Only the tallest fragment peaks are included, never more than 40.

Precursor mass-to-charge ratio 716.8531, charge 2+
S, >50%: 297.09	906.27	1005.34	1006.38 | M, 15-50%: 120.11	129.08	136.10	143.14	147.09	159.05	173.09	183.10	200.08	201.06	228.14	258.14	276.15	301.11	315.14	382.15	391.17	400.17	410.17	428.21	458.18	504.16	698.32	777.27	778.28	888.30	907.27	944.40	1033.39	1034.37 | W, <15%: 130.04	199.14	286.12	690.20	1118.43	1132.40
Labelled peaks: y1 147.09; y2 276.15; y3 391.17; y4 504.16; y5 690.20; y6 777.27; y7 906.27; y8 1005.34; y9 1118.43; b3 315.14; b4 428.21; y1-18 129.08; y2-18 258.14; y7-18 888.30; b2-18 183.10; b3-18 297.09; b4-18 410.17; a2 173.09; a4 400.17; immonium W 159.05; y6 M+1 778.28; y7 M+1 907.27; y8 M+1 1006.38
Candidate: EANIVESWIDEK [firm, 99%]
Mods: none
Error: +2.4 ppm
Intensity explained: 66%
Backbone bonds with an ion: 9 of 11
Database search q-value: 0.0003
Neutral mass: 1431.692 Da
Order not shown by the fragments: E1-N3

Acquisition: Sample organism: Exaiptasia diaphana. Recorded for this sample: material: host tissue fraction (symbionts removed). The proteins had been digested by trypsin. The instrument in this experiment was Orbitrap Fusion Lumos; ions were fragmented by HCD. Fragment tolerance: 0.5 m/z.